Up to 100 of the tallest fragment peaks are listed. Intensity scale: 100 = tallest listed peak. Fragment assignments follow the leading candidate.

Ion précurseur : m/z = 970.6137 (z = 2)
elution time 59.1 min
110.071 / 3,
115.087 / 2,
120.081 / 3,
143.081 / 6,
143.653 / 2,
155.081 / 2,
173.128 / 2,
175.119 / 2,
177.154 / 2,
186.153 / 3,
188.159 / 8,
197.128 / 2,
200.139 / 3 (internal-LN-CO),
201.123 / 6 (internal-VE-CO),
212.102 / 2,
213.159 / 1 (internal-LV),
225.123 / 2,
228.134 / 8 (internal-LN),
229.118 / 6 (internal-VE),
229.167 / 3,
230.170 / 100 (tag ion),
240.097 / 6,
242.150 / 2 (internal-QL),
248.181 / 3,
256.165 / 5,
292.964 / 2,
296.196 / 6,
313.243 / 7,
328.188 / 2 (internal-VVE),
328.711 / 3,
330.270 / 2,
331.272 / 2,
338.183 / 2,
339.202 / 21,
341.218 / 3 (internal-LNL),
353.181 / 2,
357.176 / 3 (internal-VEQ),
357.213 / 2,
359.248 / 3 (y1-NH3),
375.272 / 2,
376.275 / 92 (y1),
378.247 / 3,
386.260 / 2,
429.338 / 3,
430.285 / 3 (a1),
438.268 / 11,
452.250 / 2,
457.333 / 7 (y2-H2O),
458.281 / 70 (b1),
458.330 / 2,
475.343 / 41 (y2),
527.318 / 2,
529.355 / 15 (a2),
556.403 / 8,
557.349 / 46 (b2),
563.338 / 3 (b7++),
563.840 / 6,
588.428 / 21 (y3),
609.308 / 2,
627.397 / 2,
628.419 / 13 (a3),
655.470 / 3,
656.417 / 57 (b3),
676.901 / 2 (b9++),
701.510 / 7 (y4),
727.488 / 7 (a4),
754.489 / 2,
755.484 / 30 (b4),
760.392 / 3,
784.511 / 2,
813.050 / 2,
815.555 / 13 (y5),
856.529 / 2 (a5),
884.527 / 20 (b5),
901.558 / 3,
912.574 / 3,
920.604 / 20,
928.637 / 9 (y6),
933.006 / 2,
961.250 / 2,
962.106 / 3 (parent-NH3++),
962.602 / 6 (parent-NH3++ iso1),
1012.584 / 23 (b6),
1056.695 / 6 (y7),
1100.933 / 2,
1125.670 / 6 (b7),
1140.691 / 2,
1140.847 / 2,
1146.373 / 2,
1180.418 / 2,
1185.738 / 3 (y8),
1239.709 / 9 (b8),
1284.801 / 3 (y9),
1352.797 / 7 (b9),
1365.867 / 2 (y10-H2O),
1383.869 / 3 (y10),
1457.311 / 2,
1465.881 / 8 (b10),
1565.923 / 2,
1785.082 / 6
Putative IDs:
#1 [TMT6plex]-K[Succinyl]VVVEQLNLLVK[TMT6plex] (0.90)
Mods: a TMT 6/10/11-plex tag on the N-terminus, succinylation on K1 and a TMT 6/10/11-plex tag on K12; Monoisotopic mass: 1939.2123 Da; Backbone bonds with an ion: 11 of 11; Protein: Mannose-6-phosphate isomerase (Mpi, Q924M7); Protein positions: 207-218; Neutral mass: 1939.213 Da; Order not shown by the fragments: none

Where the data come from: In terms of species, the sample is from Mus musculus. Sample details: strain: C57BL/6 background; material: tibialis anterior muscle; health: mixed: healthy and Duchenne muscular dystrophy models; multiplexed genotypes: wild type, mdx, mdx52 (3 mice each); fraction: IEF fraction 51. Cleavage enzyme: trypsin. Instrument used: Q Exactive. Fragmentation used: HCD.